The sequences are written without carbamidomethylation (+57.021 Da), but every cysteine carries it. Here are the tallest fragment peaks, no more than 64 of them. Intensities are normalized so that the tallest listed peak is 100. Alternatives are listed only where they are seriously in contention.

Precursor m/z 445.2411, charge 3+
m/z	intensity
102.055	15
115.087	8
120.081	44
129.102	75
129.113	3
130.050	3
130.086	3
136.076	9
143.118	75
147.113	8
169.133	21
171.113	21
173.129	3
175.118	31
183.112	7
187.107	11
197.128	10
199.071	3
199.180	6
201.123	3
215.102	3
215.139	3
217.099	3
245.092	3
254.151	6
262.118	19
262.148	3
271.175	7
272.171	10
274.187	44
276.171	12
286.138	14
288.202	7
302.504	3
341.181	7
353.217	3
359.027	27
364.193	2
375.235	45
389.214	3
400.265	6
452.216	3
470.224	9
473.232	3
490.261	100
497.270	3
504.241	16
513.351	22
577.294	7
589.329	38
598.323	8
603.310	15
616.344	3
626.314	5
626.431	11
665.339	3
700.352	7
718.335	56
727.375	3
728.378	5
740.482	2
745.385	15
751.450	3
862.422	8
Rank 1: FKPVGSEVDSIR (95%)
PTMs: none | Precursor error: -1.7 ppm | Explained intensity: 38% | Bond coverage: 8 of 11 | Protein match: Microtubule-actin cross-linking factor 1 (A0A7M7Q4I4) | Organism: Nasonia vitripennis | Measured neutral mass: 1332.701 Da | Residues whose order the peaks leave open: F1-K2, P3-V4, G5-S6
Peak identities: 102.055 (E immonium) | 120.081 (F immonium) | 129.113 (R immonium) | 175.118 (y_1) | 254.151 (int(PVG)) | 271.175 (y_2-NH3) | 276.171 (b_2) | 288.202 (y_2) | 341.181 (int(PVGS)) | 364.193 (b_7-H2O^2) | 375.235 (y_3) | 470.224 (int(PVGSE)) | 473.232 (y_4-NH3) | 490.261 (y_4) | 589.329 (y_5) | 616.344 (b_6) | 727.375 (b_7-H2O) | 745.385 (b_7) | 862.422 (y_8)

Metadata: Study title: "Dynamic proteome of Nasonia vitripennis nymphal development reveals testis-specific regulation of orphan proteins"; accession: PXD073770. Sample from Nasonia vitripennis. Cleaved with trypsin. Measurements were performed with Q Exactive HF as the instrument.